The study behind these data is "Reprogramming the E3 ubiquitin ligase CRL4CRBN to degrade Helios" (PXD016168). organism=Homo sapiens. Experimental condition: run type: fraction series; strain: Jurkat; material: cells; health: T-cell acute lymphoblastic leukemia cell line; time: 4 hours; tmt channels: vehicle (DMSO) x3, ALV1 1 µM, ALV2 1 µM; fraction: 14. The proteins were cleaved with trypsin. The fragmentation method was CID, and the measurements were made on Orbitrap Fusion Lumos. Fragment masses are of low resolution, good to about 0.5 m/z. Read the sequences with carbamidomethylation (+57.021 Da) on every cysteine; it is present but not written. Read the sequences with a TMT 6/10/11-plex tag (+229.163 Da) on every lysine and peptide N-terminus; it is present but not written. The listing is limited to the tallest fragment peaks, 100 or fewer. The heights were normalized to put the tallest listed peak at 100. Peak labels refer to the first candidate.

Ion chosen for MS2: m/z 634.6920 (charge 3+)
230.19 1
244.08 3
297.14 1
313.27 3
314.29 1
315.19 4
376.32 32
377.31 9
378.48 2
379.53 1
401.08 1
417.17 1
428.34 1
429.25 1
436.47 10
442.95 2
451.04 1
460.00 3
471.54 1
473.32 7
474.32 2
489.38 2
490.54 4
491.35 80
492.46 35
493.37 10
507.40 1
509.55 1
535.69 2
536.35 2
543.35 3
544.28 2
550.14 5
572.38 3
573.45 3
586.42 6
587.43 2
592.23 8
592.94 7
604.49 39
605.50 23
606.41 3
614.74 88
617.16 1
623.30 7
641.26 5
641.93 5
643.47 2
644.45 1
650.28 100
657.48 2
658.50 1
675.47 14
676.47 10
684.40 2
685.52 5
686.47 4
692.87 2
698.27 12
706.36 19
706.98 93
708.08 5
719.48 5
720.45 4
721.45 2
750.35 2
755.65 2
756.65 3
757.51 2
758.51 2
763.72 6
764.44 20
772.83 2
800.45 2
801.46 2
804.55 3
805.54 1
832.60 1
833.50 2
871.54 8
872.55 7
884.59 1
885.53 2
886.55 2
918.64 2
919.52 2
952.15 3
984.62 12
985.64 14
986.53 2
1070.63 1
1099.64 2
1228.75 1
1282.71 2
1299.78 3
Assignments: y1 +K (376.32), y2 +D (491.35), y3 +I (604.49), y4 +A (675.47), y5 +E (804.55), y6++ +N (460.00), b3 +NEV (572.38), b4 +I (685.52), b5 +D (800.45), b6 +A (871.54), b6++ (436.47), b7 +L (984.62), b9++ +NE (614.74), b10++ +A (650.28), y3-H2O (586.42), b11++ or y11-H2O++ (706.36), y1 isotope (377.31), y2 isotope (492.46), b5 isotope (801.46), y5 isotope (805.54)
Top hit: NEVIDALNEAIDK
Confidence: 99%
Modified residues: only the fixed ones | Formula: C77[13C]8H142N18[15N]2O28 | Calculated monoisotopic mass: 1901.0512 Da | Error: +1.6 ppm | Intensity explained: 57% | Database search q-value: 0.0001 | Organism: Homo sapiens | Neutral mass: 1901.054 Da